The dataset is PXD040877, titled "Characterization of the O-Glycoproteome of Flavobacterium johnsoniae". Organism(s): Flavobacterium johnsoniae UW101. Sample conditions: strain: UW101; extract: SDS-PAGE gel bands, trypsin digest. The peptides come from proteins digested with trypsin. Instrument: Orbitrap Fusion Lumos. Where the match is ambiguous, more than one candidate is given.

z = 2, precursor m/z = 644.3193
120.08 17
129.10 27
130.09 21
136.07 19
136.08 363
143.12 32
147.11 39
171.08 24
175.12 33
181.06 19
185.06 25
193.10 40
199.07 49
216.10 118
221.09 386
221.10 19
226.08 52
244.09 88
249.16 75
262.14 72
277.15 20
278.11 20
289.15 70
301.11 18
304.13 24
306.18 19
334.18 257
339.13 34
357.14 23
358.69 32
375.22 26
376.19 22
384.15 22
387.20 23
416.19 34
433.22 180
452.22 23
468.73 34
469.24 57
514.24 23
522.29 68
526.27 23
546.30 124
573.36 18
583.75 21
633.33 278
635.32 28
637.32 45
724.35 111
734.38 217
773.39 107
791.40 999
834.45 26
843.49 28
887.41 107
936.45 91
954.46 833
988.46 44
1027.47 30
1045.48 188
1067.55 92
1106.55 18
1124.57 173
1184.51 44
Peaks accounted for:
* 791.40 = y8
* 954.46 = y9
* 221.09 = b2
* 136.08 = imm(Y)
* 633.33 = y6
* 334.18 = b3
* 734.38 = y7
* 433.22 = y4
* 1124.57 = y11
* 546.30 = y5
* 773.39 = y8-H2O
* 1067.55 = y10
* 936.45 = y9-H2O
* 249.16 = int(LY-CO)
* 193.10 = a2
* 416.19 = y4-NH3
* 468.73 = y9-H2O^2
* 175.12 = y1
* 358.69 = y7-H2O^2
* 635.32 = precursor-H2O^2
* 387.20 = y8-H2O^2
* 376.19 = y3
* 277.15 = int(LY)
* 306.18 = a3
* 1106.55 = y11-H2O
Peptide: YGLYGTSLGNSR
Certainty: 0.99
Not ruled out: none
Chemical formula: C56H86N16O19 | Monoisotopic mass: 1286.6255 Da | Mass error: -1.1 ppm | Intensity explained: 72% | Bonds covered: 10 of 11 | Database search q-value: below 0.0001 | Protein match: Uncharacterized protein (Fjoh_2051, A5FI91) | Precursor neutral mass: 1286.624 Da | Stretches of unproven order: N10-S11
Apparently also in the isolation window: NEGTYSDFIDK [z=2] - y1 147.11, b2 244.09, y2 262.14, b3 301.11, y3 375.22, y4 522.29, y5 637.32, y6 724.35, y7 887.41, y8 988.46, y9 1045.48